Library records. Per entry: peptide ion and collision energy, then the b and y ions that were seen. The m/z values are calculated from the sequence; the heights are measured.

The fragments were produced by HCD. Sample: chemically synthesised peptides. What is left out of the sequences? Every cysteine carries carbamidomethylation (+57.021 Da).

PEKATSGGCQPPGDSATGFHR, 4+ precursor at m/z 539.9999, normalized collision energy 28
-----
175.119=0.025 [y1];
227.103=0.022 [b2];
230.122=0.006 [y6+++];
230.127=0.006 [y3++];
258.638=0.019 [y4++];
309.161=0.056 [y5++];
312.178=0.019 [y2];
344.680=0.018 [y6++];
348.833=0.005 [y10+++];
355.198=0.014 [b3];
381.184=0.171 [y11+++];
388.196=0.027 [y7++];
426.235=0.006 [b4];
444.698=0.044 [b9++];
445.709=0.016 [y8++];
459.246=0.021 [y3];
474.220=0.014 [y9++];
477.214=0.018 [y13+++];
508.727=0.216 [b10++];
516.268=0.106 [y4];
522.747=0.259 [y10++];
527.282=0.010 [b5];
557.253=0.031 [b11++];
571.273=1.000 [y11++];
614.314=0.010 [b6];
617.315=0.110 [y5];
634.290=0.012 [b13++];
635.302=0.016 [y12++];
644.299=0.009 [y19+++];
671.336=0.018 [b7];
687.313=0.009 [y20+++];
688.353=0.028 [y6];
691.804=0.025 [b14++];
715.318=0.007 [y13++];
728.357=0.023 [b8];
735.320=0.025 [b15++];
770.838=0.013 [b16++];
772.339=0.006 [y15++];
775.385=0.027 [y7];
888.388=0.041 [b9];
890.411=0.010 [y8];
947.433=0.020 [y9];
1016.447=0.059 [b10];
1044.486=0.026 [y10];
1141.538=0.005 [y11]
-----

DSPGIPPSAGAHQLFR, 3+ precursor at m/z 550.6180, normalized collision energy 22
-----
175.119=0.005 [y1];
203.066=0.022 [b2];
357.140=0.064 [b4];
450.246=0.004 [y8++];
470.225=0.102 [b5];
493.762=0.008 [y9++];
542.288=0.032 [y10++];
563.330=0.004 [y4];
590.815=1.000 [y11++];
647.357=0.027 [y12++];
675.867=0.042 [y13++];
724.394=0.084 [y14++]
-----

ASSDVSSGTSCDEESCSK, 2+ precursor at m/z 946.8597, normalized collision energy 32
-----
147.113=0.036 [y1];
159.076=0.229 [b2];
234.145=0.108 [y2];
246.108=0.049 [b3];
361.135=0.595 [b4];
394.175=0.160 [y3];
460.204=0.206 [b5];
481.208=0.412 [y4];
547.236=0.082 [b6];
551.195=0.008 [y9++];
610.250=0.217 [y5];
634.268=0.029 [b7];
673.745=0.012 [y12++];
717.261=0.037 [y13++];
739.293=0.204 [y6];
792.337=0.012 [b9];
854.320=0.186 [y7];
1014.350=0.233 [y8];
1101.382=0.490 [y9];
1202.430=0.235 [y10];
1259.451=0.579 [y11];
1346.484=0.628 [y12];
1433.516=1.000 [y13];
1532.584=0.100 [y14];
1647.611=0.033 [y15]
-----

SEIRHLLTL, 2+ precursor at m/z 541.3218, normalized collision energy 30
-----
132.102=0.081 [y1];
217.082=0.104 [b2];
233.150=0.797 [y2];
312.167=0.155 [b5++];
346.234=0.061 [y3];
368.709=1.000 [b6++];
425.251=0.917 [b7++];
433.285=0.080 [y7++];
459.318=0.008 [y4];
475.775=0.662 [b8++];
486.267=0.120 [b4];
497.806=0.021 [y8++];
596.377=0.026 [y5];
623.326=0.775 [b5];
736.410=0.849 [b6];
752.478=0.090 [y6];
849.494=0.901 [b7];
865.562=0.112 [y7];
950.542=0.050 [b8]
-----

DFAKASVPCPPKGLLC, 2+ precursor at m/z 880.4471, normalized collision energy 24
-----
179.048=0.060 [y1];
263.103=0.065 [b2];
292.133=0.069 [y2];
334.140=0.067 [b3];
405.217=0.009 [y3];
462.235=0.089 [b4];
462.238=0.089 [y4];
533.272=0.145 [b5];
590.333=0.007 [y5];
614.315=0.013 [y11++];
620.304=0.120 [b6];
678.342=0.018 [b13++];
687.386=0.027 [y6];
713.881=0.108 [y13++];
719.372=0.474 [b7];
734.884=0.095 [b14++];
749.399=0.072 [y14++];
784.439=0.311 [y7];
791.427=0.216 [b15++];
816.425=0.017 [b8];
822.934=0.126 [y15++];
944.469=0.029 [y8];
976.456=0.117 [b9];
1041.522=1.000 [y9];
1140.590=0.081 [y10];
1227.622=0.147 [y11];
1298.656=0.196 [b12];
1298.660=0.196 [y12];
1426.755=0.016 [y13];
1468.762=0.022 [b14];
1581.846=0.011 [b15]
-----

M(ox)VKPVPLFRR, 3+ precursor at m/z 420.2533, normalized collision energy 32
-----
175.119=0.139 [y1];
236.633=0.002 [b4++];
239.648=0.005 [y3++];
247.111=0.029 [b2];
296.190=0.006 [y4++];
331.220=0.008 [y2];
334.694=0.007 [b6++];
344.716=0.451 [y5++];
394.250=0.063 [y6++];
442.777=1.000 [y7++];
472.259=0.008 [b4];
478.288=0.032 [y3];
506.824=0.421 [y8++];
542.820=0.003 [b9++];
556.359=0.059 [y9++];
571.327=0.032 [b5];
591.373=0.017 [y4];
688.425=0.169 [y5];
787.494=0.016 [y6];
884.547=0.023 [y7]
-----

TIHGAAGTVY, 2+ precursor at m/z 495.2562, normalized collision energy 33
-----
182.081=1.000 [y1];
215.139=0.010 [b2];
281.150=0.113 [y2];
352.198=0.223 [b3];
355.185=0.017 [b8++];
409.219=0.096 [b4];
439.219=0.010 [y4];
480.257=0.235 [b5];
551.294=0.229 [b6];
608.315=0.201 [b7];
638.314=0.023 [y7];
709.363=0.461 [b8];
808.431=0.082 [b9]
-----

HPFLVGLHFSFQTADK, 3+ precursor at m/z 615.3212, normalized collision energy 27
-----
147.113=0.194 [y1];
235.119=0.439 [b2];
262.140=0.131 [y2];
382.726=0.080 [b7++];
451.256=0.427 [b8++];
524.790=0.081 [b9++];
540.759=0.215 [y9++];
568.306=0.090 [b10++];
625.812=0.065 [y11++];
709.352=0.149 [y6];
731.888=0.166 [y13++];
764.445=0.354 [b7];
796.384=0.325 [y7];
805.422=0.454 [y14++];
849.425=0.065 [b15++];
853.949=1.000 [y15++];
943.452=0.309 [y8];
1080.511=0.092 [y9];
1250.616=0.096 [y11]
-----

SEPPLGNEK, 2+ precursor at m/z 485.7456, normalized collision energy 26
-----
147.113=0.009 [y1];
217.082=0.099 [b2];
276.155=0.001 [y2];
314.135=0.004 [b3];
329.182=0.036 [y6++];
377.708=1.000 [y7++];
390.198=0.001 [y3];
447.220=0.008 [y4];
560.304=0.010 [y5];
657.357=0.087 [y6];
754.409=0.227 [y7];
824.378=0.001 [b8]
-----

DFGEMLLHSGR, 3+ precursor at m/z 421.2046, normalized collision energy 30
-----
175.119=0.108 [y1];
228.619=0.254 [y4++];
232.140=0.085 [y2];
263.103=0.167 [b2];
285.161=0.151 [y5++];
319.172=0.426 [y3];
320.124=0.056 [b3];
341.703=0.144 [y6++];
407.224=0.246 [y7++];
456.231=1.000 [y4];
471.745=0.055 [y8++];
500.256=0.396 [y9++];
569.315=0.802 [y5];
682.399=0.398 [y6];
813.440=0.211 [y7]
-----

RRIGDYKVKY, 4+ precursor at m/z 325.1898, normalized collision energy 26
-----
182.081=0.088 [y1];
299.675=1.000 [b5++];
310.176=0.071 [y2];
350.705=0.220 [y5++];
372.893=0.027 [b9+++];
381.206=0.058 [b6++];
409.245=0.077 [y3];
445.254=0.052 [b7++];
537.340=0.097 [y4]
-----